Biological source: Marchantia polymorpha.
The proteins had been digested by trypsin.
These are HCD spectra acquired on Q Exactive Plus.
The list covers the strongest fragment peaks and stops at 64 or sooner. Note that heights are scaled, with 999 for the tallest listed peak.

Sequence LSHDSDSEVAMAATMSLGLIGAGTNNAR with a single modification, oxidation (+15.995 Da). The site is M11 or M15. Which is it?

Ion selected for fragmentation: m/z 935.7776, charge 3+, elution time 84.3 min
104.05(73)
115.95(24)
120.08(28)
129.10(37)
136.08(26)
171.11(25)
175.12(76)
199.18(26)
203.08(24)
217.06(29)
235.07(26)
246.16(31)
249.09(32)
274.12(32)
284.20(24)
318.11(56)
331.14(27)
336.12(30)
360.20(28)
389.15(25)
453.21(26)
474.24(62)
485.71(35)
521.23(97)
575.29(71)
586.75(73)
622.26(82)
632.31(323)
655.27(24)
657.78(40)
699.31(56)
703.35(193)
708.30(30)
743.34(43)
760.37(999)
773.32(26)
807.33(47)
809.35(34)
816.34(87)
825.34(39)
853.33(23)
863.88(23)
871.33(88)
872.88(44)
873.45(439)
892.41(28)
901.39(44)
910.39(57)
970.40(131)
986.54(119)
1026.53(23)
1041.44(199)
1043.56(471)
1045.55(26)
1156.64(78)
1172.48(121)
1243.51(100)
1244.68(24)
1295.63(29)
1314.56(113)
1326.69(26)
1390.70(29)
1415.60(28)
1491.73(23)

The modification must be on M15, not on M11, to fit b11 at 1172.48, b12 at 1243.51 and b13 at 1314.56. M15 bears the modification, and the peptide is LSHDSDSEVAMAATM[Oxidation]SLGLIGAGTNNAR.

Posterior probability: 99%
Labelled peaks:
* 104.05 = imm M
* 171.11 = int VA
* 175.12 = y1
* 203.08 = int AM
* 217.06 = int M[Oxidation]S-H2O
* 235.07 = int M[Oxidation]S
* 246.16 = y2
* 249.09 = int TM[Oxidation]
* 274.12 = int AMA
* 284.20 = int LGL
* 318.11 = int TM[Oxidation]S-H2O
* 336.12 = int TM[Oxidation]S
* 360.20 = y3
* 453.21 = b4
* 474.24 = y4
* 485.71 = b9++
* 521.23 = b10++
* 575.29 = y5
* 586.75 = b11++
* 622.26 = b12++
* 632.31 = y6
* 655.27 = b6
* 657.78 = b13++
* 699.31 = b14-H2O++
* 703.35 = y7
* 708.30 = b14++
* 743.34 = y8-NH3
* 760.37 = y8
* 816.34 = b16-H2O++
* 825.34 = b16++
* 853.33 = b8-H2O
* 871.33 = b8
* 872.88 = b17-H2O++
* 873.45 = y9
* 901.39 = b18-H2O++
* 910.39 = b18++
* 970.40 = b9
* 986.54 = y10
* 1026.53 = y11-NH3
* 1041.44 = b10
* 1043.56 = y11
* 1156.64 = y12
* 1172.48 = b11
* 1243.51 = b12
* 1314.56 = b13
* 1390.70 = y14
* 1415.60 = b14
* 1491.73 = y15